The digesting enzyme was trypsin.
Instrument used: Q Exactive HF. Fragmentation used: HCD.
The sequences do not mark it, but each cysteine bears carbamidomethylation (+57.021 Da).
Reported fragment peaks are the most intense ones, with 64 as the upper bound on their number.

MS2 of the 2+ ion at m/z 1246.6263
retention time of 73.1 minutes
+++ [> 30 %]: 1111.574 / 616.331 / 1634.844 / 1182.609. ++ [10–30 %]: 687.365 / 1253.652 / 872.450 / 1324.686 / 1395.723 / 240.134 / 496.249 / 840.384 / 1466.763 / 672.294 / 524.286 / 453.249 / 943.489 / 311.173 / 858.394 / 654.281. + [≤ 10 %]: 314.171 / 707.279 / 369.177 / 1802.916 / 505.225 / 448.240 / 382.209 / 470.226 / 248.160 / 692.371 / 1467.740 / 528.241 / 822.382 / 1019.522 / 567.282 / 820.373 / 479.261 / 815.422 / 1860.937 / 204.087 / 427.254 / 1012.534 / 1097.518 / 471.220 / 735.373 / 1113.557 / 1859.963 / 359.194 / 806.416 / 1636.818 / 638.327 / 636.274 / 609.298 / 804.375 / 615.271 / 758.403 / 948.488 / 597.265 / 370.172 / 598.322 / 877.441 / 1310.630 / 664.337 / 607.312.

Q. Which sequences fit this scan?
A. SVSSGAGSGPAPAAAAAAPAAGGAAPAAETK
Confidence: 0.99
Alternatives: none found

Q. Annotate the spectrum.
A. internal APA (240.134), y(2) (248.160), internal APAA (311.173), y(3)-18 (359.194), internal PAAE (369.177), internal PAAAA (382.209), y(4) (448.240), internal PAAET (470.226), b(6)-18 (471.220), internal PAPAAA (479.261), b(7)-18 (528.241), y(6)-18 (598.322), b(8)-18 (615.271), y(6) (616.331), b(9)-18 (672.294), y(7) (687.365), y(8) (758.403), y(9) (815.422), b(11)-18 (840.384), b(11) (858.394), y(10) (872.450), y(11) (943.489), b(14) (1097.518), y(13) (1111.574), y(14) (1182.609), y(15) (1253.652), b(17) (1310.630), y(16) (1324.686), y(17) (1395.723), y(18) (1466.763), y(20) (1634.844), y(22) (1802.916), y(23) (1859.963)